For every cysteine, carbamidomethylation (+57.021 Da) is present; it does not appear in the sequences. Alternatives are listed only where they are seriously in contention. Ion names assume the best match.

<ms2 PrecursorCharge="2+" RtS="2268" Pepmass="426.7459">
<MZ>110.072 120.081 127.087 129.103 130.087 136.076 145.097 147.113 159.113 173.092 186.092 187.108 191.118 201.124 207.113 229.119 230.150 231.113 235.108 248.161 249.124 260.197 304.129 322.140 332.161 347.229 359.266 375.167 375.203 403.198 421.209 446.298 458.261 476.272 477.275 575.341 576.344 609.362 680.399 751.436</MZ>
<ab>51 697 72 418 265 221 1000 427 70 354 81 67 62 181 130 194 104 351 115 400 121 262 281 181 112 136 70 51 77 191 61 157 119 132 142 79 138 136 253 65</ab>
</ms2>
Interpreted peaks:
- 147.113: y1 +K
- 260.197: y2 +L
- 359.266: y3 +V
- 446.298: y4 +S
- 609.362: y5 +Y
- 680.399: y6 +A
- 751.436: y7 +A
- 173.092: b2 +TA
- 129.103: y1-H2O
- 130.087: y1-NH3
- 145.097: a2
- 159.113: int(SV-CO)
- 187.108: int(SV)
- 207.113: int(AY-CO)
- 235.108: int(AY)
- 304.129: int(AYS-H2O)
- 322.140: int(AYS)
- 421.209: int(AYSV)
- 136.076: Imm-Y
Top candidate: TAAYSVLK, 0.99
Error: +2.3 ppm | Matched intensity: 57% | Bond coverage: 7 of 7 | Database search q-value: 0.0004 | From protein: V-type proton ATPase subunit C 2 (Atp6v1c2, Q99L60) | Position in protein: 139-146 | Taxon: Mus musculus | Measured neutral mass: 851.477 Da | Stretches of unproven order: none

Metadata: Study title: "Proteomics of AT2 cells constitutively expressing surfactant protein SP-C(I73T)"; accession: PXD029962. The sample derives from Mus musculus. The sample: strain: C57BL/6J; material: isolated lung alveolar type 2 cells; genotype: wild type (WT/CreERT). For digestion, trypsin was used. Acquired on Q Exactive HF with HCD.